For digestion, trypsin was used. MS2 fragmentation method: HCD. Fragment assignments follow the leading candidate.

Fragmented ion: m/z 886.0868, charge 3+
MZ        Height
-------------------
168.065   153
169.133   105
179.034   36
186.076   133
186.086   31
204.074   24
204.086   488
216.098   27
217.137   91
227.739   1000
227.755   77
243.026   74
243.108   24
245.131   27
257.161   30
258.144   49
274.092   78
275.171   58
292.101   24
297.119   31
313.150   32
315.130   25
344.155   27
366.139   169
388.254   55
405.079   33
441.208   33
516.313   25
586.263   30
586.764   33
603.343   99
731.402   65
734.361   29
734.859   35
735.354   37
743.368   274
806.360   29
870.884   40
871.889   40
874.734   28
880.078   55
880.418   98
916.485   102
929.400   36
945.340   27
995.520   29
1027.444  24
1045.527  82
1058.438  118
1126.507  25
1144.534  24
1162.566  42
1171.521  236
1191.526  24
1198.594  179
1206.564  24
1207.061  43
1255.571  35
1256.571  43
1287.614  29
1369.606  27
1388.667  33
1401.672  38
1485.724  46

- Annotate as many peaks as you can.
  275.171 = y2 +QK; 388.254 = y3 +L; 516.313 = y4 +Q; 603.343 = y5 +S; 731.402 = y6 +Q; 916.485 = y8 +GQ; 1045.527 = y9 +E; 1287.614 = y12 +GGQ; 1388.667 = y13 +T; 1485.724 = y14 +P; 743.368 = y14 2+; 1206.564 = y22 2+; 245.131 = b2 +LM; 929.400 = b8; 1058.438 = b9 +E; 1171.521 = b10 +L; 586.263 = b10 2+; 1369.606 = b12 +PT; 806.360 = b15 2+ +GGQ; 870.884 = b16 2+ +E; 1027.444 = b19 2+ +GQQ; 1191.526 = b22 2+ +SQL; 1255.571 = b23 2+ +Q; 257.161 = y2-H2O; 258.144 = y2-NH3; 734.361 = y14-H2O 2+; 734.859 = y14-NH3 2+; 217.137 = a2; 880.078 = parent-H2O 3+; 880.418 = parent-NH3 3+; 216.098 = TGG internal; 243.108 = GGQ internal; 297.119 = GQE-H2O internal; 313.150 = PTGG internal; 315.130 = GQE internal; 344.155 = QQS internal; 441.208 = PTGGQ internal; 586.764 = b10 2+ isotope; 1207.061 = y22 2+ isotope

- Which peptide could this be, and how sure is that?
  LMGC(+57.02)TTHQELPTGGQEGQQSQLQK
Match confidence: 99%

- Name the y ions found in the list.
  y2, y3, y4, y5, y6, y8, y9, y12, y13, y14 and y22.

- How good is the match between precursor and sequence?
  Theoretical m/z 886.0866; mass error +0.2 ppm.

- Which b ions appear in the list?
  b2, b8, b9, b10, b12, b15, b16, b19, b22 and b23.